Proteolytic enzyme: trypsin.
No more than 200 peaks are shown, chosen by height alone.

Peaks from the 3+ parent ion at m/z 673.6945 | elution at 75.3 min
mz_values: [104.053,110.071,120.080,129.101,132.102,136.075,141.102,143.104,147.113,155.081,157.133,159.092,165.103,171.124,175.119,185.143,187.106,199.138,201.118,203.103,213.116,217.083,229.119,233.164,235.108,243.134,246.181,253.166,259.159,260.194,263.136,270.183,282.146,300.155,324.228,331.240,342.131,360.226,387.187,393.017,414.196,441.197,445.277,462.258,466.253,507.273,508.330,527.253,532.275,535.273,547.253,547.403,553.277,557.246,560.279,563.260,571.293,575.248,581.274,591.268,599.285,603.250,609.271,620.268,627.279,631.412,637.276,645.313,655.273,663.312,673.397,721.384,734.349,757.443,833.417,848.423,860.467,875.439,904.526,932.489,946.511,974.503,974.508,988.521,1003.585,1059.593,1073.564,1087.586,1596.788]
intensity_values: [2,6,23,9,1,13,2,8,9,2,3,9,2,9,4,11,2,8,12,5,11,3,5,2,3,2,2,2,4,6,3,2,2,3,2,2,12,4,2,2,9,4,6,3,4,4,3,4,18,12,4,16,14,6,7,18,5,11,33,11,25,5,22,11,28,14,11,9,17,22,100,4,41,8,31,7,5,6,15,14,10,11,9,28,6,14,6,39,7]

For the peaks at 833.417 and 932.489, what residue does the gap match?
The gap comes to 99.072. The residue that fits is valine (V), residue mass 99.068.

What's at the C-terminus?
That is lysine (K).

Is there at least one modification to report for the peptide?
No modifications to list.

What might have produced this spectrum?
LPLVGGHEGAGVVVAMGDNVK (99%)

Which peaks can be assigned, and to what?
m/z 734.35: y7
m/z 1087.59: b12
m/z 833.42: y8
m/z 988.52: b11
m/z 663.31: y6
m/z 532.28: y5
m/z 932.49: y9
m/z 1059.59: a12
m/z 147.11: y1
m/z 129.10: y1-18
m/z 645.31: y6-18
m/z 848.42: y18(2+)
m/z 1596.79: y17
m/z 110.07: imm. H
m/z 860.47: b9
m/z 466.25: b10(2+)
m/z 360.23: y3
m/z 507.27: y10-18(2+)
m/z 324.23: b3
m/z 246.18: y2
m/z 104.05: imm. M
m/z 270.18: int. LVG